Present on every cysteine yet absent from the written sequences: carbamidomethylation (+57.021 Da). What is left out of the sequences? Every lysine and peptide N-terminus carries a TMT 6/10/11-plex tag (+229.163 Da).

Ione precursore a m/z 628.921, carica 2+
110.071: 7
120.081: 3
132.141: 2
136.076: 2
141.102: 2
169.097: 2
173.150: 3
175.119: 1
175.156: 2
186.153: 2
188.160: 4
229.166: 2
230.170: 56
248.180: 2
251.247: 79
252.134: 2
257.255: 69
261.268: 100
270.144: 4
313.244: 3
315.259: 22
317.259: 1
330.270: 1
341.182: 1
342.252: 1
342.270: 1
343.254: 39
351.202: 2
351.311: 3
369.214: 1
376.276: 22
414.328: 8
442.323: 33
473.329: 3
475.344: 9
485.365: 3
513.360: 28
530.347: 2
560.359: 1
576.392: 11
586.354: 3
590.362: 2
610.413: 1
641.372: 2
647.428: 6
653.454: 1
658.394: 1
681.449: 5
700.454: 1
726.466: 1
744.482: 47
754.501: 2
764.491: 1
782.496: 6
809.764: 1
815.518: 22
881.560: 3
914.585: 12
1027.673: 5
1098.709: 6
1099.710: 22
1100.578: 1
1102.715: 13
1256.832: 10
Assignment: LVAPATVK 0.99
Calculated mass: 1255.8270 Da
Share of listed intensity explained: 50%
Cleavages seen: 7 of 7
Taxon: Mytilus galloprovincialis
Observed mass: 1255.827 Da
Fragment ions: [(230.170, "whole tag"), (252.134, "int PAT-H2O"), (270.144, "int PAT"), (315.259, "a1"), (341.182, "int APAT"), (343.254, "b1"), (369.214, "int PATV"), (376.276, "y1"), (414.328, "a2"), (442.323, "b2"), (475.344, "y2"), (485.365, "a3"), (513.360, "b3"), (576.392, "y3"), (610.413, "b4"), (647.428, "y4"), (653.454, "a5"), (681.449, "b5"), (726.466, "y5-H2O"), (744.482, "y5"), (754.501, "a6"), (764.491, "b6-H2O"), (782.496, "b6"), (815.518, "y6"), (881.560, "b7"), (914.585, "y7"), (1256.832, "p")]

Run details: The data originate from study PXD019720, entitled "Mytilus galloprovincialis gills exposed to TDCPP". Species of origin: Mytilus galloprovincialis. The sample was digested using trypsin. Source instrument: LTQ Orbitrap Elite.